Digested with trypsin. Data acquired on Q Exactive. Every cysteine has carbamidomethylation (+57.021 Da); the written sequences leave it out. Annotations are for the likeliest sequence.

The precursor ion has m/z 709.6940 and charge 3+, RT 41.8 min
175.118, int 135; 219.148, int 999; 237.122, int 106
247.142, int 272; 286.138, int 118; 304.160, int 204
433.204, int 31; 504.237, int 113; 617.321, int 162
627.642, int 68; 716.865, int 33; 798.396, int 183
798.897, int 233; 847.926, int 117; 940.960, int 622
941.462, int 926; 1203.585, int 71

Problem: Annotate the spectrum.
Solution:
- 175.12: y1 +R
- 504.24: y4 +AEE
- 617.32: y5 +L
- 1203.59: y10
- 716.87: y12^2 +TK
- 798.40: y13^2 +Y
- 940.96: y16^2 +GEV
- 627.64: y16^3
- 247.14: b2 +FV
- 304.16: b3 +G
- 433.20: b4 +E
- 847.93: b15^2
- 219.15: a2
- 286.14: int. VGE
- 798.90: y13^2 iso1
- 941.46: y16^2 iso1

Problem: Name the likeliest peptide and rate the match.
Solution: FVGEVYTKEEAEKLAEER
Match confidence: 99%
Lower-ranked matches: none in contention